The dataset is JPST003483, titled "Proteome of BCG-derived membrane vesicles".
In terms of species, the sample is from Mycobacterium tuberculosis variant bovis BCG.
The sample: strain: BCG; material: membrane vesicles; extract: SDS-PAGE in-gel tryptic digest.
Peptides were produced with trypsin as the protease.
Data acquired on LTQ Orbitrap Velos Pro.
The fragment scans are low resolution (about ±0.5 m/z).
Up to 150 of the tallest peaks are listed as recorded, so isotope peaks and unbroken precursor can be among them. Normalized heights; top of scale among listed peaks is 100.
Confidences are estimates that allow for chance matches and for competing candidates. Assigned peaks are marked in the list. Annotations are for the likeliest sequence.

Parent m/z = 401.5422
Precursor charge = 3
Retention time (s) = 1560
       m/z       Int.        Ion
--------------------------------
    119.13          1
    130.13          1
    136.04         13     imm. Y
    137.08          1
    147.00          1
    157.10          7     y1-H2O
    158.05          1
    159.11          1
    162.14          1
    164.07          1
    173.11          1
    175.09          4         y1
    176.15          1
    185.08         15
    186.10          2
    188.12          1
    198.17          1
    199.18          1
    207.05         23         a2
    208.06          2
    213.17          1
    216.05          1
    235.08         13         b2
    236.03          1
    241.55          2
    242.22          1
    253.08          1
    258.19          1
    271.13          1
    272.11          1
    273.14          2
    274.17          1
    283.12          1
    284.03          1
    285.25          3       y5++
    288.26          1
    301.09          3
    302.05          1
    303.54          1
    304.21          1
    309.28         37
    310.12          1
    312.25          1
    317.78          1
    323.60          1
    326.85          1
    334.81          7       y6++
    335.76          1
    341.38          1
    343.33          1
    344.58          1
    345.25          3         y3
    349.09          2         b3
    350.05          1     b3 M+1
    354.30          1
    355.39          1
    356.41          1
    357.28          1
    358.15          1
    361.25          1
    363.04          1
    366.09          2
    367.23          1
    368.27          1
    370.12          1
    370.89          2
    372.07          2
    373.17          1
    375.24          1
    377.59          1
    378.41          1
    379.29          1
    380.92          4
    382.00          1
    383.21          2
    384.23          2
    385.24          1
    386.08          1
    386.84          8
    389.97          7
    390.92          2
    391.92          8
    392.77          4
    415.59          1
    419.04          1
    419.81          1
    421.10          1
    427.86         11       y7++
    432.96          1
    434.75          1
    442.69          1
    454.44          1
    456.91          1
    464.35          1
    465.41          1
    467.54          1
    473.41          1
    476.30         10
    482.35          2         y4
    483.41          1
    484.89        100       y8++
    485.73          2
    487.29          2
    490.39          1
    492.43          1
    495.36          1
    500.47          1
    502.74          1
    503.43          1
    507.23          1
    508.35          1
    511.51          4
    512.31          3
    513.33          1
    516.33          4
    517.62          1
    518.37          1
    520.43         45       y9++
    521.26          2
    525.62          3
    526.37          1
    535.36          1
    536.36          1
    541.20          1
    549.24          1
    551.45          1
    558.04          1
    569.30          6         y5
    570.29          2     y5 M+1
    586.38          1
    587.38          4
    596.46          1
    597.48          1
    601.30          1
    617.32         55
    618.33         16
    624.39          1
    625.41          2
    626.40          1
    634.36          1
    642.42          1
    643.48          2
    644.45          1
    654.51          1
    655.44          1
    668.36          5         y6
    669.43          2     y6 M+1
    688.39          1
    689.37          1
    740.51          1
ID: YANWVSHAVR (99%)
Chemical formula: C55H79N17O14; Intensity explained: 47%; Protein: Oligopeptide transport system permease protein OppB (oppB, P9WFZ7); Location: 66-75; Taxon: Mycobacterium tuberculosis; Measured neutral mass: 1201.605 Da; Order not shown by the fragments: A8-V9